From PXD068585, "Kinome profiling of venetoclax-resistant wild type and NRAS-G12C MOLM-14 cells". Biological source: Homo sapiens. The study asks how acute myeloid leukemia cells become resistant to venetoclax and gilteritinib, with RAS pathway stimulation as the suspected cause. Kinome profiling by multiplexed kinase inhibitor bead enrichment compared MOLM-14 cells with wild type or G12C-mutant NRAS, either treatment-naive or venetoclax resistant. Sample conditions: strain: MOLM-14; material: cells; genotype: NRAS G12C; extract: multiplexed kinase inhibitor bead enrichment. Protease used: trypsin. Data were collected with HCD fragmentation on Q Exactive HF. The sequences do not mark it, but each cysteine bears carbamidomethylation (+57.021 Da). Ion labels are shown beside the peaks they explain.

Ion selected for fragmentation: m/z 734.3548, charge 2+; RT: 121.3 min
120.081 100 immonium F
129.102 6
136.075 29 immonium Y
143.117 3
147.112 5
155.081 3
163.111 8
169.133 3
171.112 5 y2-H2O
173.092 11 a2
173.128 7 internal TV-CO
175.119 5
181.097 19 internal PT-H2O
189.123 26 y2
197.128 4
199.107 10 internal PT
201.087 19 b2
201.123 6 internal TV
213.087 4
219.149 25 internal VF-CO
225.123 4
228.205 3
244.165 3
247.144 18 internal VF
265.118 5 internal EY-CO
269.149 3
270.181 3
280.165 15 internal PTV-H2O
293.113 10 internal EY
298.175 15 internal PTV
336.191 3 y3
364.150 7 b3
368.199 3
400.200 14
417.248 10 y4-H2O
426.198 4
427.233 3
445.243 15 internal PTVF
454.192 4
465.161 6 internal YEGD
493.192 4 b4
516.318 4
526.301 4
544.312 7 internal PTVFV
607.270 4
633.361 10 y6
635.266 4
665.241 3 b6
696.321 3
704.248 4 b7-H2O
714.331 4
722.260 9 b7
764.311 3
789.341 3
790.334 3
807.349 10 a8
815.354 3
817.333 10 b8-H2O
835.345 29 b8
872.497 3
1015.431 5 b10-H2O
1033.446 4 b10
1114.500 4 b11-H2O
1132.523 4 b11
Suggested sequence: AEYEGDGIPTVFVA (firm)
PTMs: none
Molecular formula: C67H98N14O23
Share of listed intensity explained: 79%
Bond coverage: 9 of 13
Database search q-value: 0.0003
From protein: Bifunctional phosphoribosylaminoimidazole carboxylase/phosphoribosylaminoimidazole succinocarboxamide synthetase (PAICS, P22234)
Location: 314-327
Protein's organism: Homo sapiens
Measured neutral mass: 1466.695 Da
Order not shown by the fragments: A1-E2, G5-D6, P9-T10, V13-A14